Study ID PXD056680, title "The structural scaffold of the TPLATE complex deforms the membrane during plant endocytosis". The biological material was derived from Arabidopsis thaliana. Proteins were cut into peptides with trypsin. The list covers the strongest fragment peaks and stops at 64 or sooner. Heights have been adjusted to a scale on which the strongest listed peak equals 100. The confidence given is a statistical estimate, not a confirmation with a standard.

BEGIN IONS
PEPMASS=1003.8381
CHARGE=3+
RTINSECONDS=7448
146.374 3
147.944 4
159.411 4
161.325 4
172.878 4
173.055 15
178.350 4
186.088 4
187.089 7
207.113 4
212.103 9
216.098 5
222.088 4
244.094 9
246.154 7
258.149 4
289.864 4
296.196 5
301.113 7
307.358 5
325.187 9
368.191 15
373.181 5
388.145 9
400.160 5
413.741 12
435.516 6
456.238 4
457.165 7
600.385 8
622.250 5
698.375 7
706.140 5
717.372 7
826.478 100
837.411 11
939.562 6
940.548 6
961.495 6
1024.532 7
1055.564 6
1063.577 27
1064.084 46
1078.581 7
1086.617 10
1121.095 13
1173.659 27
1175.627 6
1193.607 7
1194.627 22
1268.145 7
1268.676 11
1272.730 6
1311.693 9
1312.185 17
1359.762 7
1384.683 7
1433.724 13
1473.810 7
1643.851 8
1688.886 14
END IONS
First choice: DGAGSSFFDPNILSQNSVSFIPESLRPK
Assignment confidence: 0.99
PTMs: none
Elemental formula: C134H205N35O44
Cleavages seen: 17 of 27
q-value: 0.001
Observed mass: 3008.492 Da
Residues the ladder does not order: D1-G2, P10-L13, S14-Q15, P22-E23, S24-K28
Fragment matches: 173.055 is b2; 186.088 is GAG internal; 212.103 is PN internal; 216.098 is a3; 244.094 is b3; 301.113 is b4; 325.187 is PNI internal; 388.145 is b5; 413.741 is y7(2+); 457.165 is b6-18; 600.385 is y5; 622.250 is b7; 826.478 is y7; 939.562 is y8; 1063.577 is y19(2+); 1064.084 is y19(2+)+i; 1086.617 is y9; 1121.095 is y20(2+); 1173.659 is y10; 1194.627 is y21(2+); 1268.145 is y22(2+); 1272.730 is y11; 1311.693 is y23(2+); 1312.185 is y23(2+)+i; 1359.762 is y12; 1473.810 is y13; 1688.886 is y15